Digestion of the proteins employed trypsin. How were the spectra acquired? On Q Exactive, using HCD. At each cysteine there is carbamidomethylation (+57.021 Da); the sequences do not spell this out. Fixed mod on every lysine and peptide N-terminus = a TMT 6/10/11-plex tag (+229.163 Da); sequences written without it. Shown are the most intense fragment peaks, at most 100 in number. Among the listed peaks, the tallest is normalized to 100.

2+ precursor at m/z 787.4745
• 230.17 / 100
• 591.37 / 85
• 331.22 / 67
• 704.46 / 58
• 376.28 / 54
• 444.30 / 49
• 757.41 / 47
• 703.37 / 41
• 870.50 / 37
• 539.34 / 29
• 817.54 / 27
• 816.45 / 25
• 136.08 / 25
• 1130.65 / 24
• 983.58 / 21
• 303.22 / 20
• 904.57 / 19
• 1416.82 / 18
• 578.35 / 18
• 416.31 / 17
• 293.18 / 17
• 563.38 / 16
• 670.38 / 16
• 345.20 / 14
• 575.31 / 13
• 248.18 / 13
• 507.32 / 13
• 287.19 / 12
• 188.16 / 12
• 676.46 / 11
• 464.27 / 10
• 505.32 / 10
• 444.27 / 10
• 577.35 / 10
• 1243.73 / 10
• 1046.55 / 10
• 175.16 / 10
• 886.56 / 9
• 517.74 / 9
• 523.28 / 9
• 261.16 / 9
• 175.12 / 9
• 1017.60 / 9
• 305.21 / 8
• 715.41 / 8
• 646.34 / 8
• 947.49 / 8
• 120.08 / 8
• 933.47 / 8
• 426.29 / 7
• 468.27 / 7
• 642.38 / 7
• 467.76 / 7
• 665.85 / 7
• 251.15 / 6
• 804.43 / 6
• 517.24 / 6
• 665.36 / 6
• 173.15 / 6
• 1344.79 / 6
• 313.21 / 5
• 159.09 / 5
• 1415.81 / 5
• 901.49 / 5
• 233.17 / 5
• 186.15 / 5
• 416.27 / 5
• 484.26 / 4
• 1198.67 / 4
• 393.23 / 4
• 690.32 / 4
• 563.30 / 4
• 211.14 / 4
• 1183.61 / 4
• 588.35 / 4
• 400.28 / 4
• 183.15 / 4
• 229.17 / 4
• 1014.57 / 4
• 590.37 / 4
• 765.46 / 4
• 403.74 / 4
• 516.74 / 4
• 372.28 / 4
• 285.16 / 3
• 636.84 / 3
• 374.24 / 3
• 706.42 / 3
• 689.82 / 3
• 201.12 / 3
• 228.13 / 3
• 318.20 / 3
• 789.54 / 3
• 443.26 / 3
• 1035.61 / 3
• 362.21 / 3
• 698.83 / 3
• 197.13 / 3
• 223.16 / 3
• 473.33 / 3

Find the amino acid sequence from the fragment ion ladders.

A neutral mass of 1572.934 Da follows from the precursor at m/z 787.4745 with charge 2+.

y ladder as read from the C-terminus, with water plus a proton (19.018) as the base:
y1 376.28: +357.26 = K(+229.16)
y2 539.34: +163.06 = Y
y3 670.38: +131.04 = M
y4 757.41: +87.03 = S
y5 870.50: +113.09 = L/I
y6 983.58: +113.08 = L/I
y7 1130.65: +147.07 = F
y8 1243.73: +113.08 = L/I
Remainder from the last y ion to MH+: 330.21 = T with the terminal +229.16

We read the b series from the N-terminus, starting from a proton (1.007):
b1 331.22: +330.21 = T with the terminal +229.16
b2 444.30: +113.08 = L/I
b3 591.37: +147.07 = F
b4 704.46: +113.09 = L/I
b5 817.54: +113.08 = L/I
b6 904.57: +87.03 = S
b7 1035.61: +131.04 = M
b8 1198.67: +163.06 = Y
Step from the final b ion to the whole peptide (MH+ - H2O): 357.26 = K(+229.16)

TIFIISMYK, calculated mass 1572.936 Da, is the peptide that was matched. These steps cannot tell L from I.

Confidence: 99%
Identified fragments: F immonium at 120.08, Y immonium at 136.08, IS internal at 201.12, tag ion at 230.17, IF-CO internal at 233.17, IF internal at 261.16, a1 at 303.22, b1 at 331.22, IFI internal at 374.24, y1 at 376.28, a2 at 416.31, b2-H2O at 426.29, b2 at 444.30, y2 at 539.34, a3 at 563.38, b3 at 591.37, y3 at 670.38, a4 at 676.46, b4 at 704.46, y4 at 757.41, a5 at 789.54, b5 at 817.54, y5 at 870.50, b6-H2O at 886.56, b6 at 904.57, y6 at 983.58, b7-H2O at 1017.60, b7 at 1035.61, y7 at 1130.65, b8 at 1198.67, y8 at 1243.73